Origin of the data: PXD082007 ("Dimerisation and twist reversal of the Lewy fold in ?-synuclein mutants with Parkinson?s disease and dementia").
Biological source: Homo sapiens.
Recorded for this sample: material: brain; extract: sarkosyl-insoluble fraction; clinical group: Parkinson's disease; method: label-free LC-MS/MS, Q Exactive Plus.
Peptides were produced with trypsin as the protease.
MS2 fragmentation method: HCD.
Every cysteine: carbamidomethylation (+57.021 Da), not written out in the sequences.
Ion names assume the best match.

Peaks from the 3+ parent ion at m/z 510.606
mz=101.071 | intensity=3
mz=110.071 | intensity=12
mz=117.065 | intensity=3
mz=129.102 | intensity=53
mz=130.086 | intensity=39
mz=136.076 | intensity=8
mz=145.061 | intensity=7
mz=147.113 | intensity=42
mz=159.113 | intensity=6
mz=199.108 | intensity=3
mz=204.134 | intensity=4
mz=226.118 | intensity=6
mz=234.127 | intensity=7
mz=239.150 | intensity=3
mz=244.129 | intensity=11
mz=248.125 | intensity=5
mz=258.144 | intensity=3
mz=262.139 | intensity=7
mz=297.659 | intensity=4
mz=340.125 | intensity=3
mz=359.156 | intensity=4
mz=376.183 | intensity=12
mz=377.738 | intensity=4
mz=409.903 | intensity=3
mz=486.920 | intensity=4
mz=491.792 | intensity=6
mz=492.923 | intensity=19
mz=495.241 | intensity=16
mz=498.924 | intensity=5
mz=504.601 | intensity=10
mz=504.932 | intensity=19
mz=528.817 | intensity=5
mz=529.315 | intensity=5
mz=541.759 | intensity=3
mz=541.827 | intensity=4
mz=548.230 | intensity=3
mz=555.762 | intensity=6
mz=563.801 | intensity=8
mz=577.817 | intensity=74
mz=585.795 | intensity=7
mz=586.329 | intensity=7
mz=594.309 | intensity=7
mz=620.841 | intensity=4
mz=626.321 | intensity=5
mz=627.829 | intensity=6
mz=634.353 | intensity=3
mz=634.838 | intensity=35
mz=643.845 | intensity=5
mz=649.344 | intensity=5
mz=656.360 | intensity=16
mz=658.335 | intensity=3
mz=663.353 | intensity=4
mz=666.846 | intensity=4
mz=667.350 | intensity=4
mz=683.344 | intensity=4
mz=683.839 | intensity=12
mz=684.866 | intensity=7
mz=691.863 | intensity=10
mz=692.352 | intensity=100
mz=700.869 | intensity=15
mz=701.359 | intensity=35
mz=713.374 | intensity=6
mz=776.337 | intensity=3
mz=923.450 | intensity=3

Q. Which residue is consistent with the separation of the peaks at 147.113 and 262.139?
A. The gap amounts to 115.026; the matching residue is aspartate (D) at residue mass 115.027.

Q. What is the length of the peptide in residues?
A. The peptide has 14 residues.

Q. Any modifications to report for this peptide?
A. None to report.

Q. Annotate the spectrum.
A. y(1) at 147.113 | y(2) at 262.139 | y(3) at 376.183 | y(5) at 548.230 | y(7) at 776.337 | y(10) 2+ at 594.309 | y(11) 2+ at 643.845 | b(2) at 145.061 | b(3) at 244.129 | b(7) 2+ at 377.738 | b(9) 2+ at 491.792 | b(11) 2+ at 577.817 | b(12) 2+ at 634.838 | b(13) 2+ at 692.352 | y(1)-H2O at 129.102 | y(1)-NH3 at 130.086 | y(3)-NH3 at 359.156 | y(10)-NH3 2+ at 585.795 | y(12)-NH3 2+ at 684.866 | y(13)-NH3 2+ at 713.374 | b(3)-H2O at 226.118 | b(12)-NH3 2+ at 626.321 | b(13)-H2O 2+ at 683.344 | b(13)-NH3 2+ at 683.839 | a(2) at 117.065 | p-H2O 3+ at 504.601 | p-NH3 3+ at 504.932

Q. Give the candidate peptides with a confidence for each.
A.
  SGVVRVRVEGDNDK (0.99)